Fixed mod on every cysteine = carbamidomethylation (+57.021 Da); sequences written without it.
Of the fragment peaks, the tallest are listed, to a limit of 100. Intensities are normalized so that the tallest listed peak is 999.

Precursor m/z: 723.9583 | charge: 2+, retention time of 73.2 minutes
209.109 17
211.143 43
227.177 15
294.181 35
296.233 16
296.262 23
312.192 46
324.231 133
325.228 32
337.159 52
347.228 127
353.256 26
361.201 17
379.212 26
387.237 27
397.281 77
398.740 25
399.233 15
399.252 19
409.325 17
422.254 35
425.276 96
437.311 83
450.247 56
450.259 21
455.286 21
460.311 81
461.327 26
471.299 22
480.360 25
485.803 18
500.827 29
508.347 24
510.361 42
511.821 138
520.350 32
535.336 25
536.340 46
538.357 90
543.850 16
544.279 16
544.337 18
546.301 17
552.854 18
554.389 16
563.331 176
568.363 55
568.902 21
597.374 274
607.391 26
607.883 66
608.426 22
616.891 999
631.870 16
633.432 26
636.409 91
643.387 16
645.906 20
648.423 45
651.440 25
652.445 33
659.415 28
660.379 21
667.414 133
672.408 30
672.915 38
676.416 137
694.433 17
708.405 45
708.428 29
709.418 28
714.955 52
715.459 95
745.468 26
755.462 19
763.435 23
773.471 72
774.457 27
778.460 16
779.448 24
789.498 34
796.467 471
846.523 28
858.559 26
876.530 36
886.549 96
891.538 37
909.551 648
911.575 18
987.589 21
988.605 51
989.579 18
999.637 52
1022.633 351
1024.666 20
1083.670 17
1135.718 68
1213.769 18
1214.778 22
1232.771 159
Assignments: 347.228 -> y3 +LSK; 460.311 -> y4 +I; 597.374 -> y5 +H; 796.467 -> y7 +AQ; 398.740 -> y7^2; 909.551 -> y8 +L; 1022.633 -> y9 +I; 511.821 -> y9^2; 1135.718 -> y10 +L; 568.363 -> y10^2; 1232.771 -> y11 +P; 616.891 -> y11^2; 667.414 -> y12^2 +T; 312.192 -> b3 +LTP; 425.276 -> b4 +L; 538.357 -> b5 +I; 651.440 -> b6 +L; 987.589 -> b9 +AQH; 1213.769 -> b11 +IL; 607.391 -> b11^2; 708.405 -> y6-NH3; 778.460 -> y7-H2O; 779.448 -> y7-NH3; 891.538 -> y8-H2O; 607.883 -> y11-H2O^2; 294.181 -> b3-H2O; 520.350 -> b5-H2O; 633.432 -> b6-H2O; 1083.670 -> b10-NH3; 397.281 -> a4; 510.361 -> a5; 714.955 -> p-H2O^2; 211.143 -> internal PL; 227.177 -> internal LI; 324.231 -> internal PLI; 337.159 -> internal AQH; 437.311 -> internal PLIL; 450.247 -> internal LAQH; 508.347 -> internal PLILA; 636.409 -> internal PLILAQ; 1214.778 -> b11 M+1
Proposed peptide: LTPLILAQHILSK
How sure: 99%
PTMs: none | Formula: C68H119N17O17 | Calculated monoisotopic mass: 1445.8970 Da | Mass error: +3.5 ppm | Explained intensity: 72% | Cleavages seen: 10 of 12 | Precursor neutral mass: 1445.902 Da

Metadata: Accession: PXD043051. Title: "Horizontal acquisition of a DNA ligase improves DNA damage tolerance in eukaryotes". The biological material was derived from Adineta vaga. Peptides were generated by digestion with trypsin. Which instrument? timsTOF Pro.